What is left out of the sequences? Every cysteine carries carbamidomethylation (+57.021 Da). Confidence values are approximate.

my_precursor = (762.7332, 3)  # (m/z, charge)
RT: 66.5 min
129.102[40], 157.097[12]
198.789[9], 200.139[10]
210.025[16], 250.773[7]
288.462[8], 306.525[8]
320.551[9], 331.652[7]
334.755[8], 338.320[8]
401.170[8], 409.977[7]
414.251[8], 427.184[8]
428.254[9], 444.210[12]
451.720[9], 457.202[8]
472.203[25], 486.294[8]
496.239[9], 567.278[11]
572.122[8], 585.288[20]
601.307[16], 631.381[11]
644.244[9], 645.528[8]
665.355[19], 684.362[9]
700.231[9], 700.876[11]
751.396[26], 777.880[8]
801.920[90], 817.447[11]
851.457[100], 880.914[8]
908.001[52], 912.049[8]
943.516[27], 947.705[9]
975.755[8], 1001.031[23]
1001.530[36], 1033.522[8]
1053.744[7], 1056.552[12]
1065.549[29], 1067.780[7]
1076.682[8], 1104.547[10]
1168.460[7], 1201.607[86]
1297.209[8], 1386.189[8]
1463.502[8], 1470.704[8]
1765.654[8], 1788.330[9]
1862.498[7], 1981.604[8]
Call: GVEDAIVTTAKPASEADTEIIR
Match probability: 0.99
Calculated mass: 2285.1751 Da
Precursor mass error: +1.2 ppm
Matched intensity: 69%
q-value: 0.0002
Source protein: ATP synthase subunit delta (atpH, Q3ZZU0)
Residues: 105-126
Observed mass: 2285.178 Da
Residues whose order the peaks leave open: G1-V2, S14-E15, A16-D17, T18-I21
Peak labels: 631.381 = y5; 817.447 = y7; 1033.522 = y9; 1104.547 = y10; 1201.607 = y11; 601.307 = y11²⁺; 665.355 = y12²⁺; 700.876 = y13²⁺; 751.396 = y14²⁺; 801.920 = y15²⁺; 851.457 = y16²⁺; 908.001 = y17²⁺; 943.516 = y18²⁺; 1001.031 = y19²⁺; 1065.549 = y20²⁺; 157.097 = b2; 401.170 = b4; 472.203 = b5; 585.288 = b6; 684.362 = b7; 1056.552 = b21²⁺; 567.278 = b6-H2O; 129.102 = a2; 444.210 = a5; 200.139 = internal AK; 1001.530 = y19²⁺ M+1

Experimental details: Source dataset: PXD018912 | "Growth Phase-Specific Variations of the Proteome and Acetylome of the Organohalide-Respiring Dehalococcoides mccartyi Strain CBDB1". Sample source (organism): Dehalococcoides mccartyi CBDB1. Recorded for this sample: strain: CBDB1; material: cells; medium: carbonate-buffered synthetic medium with acetate, hydrogen and 1,2,3-trichlorobenzene. The sample was digested using trypsin.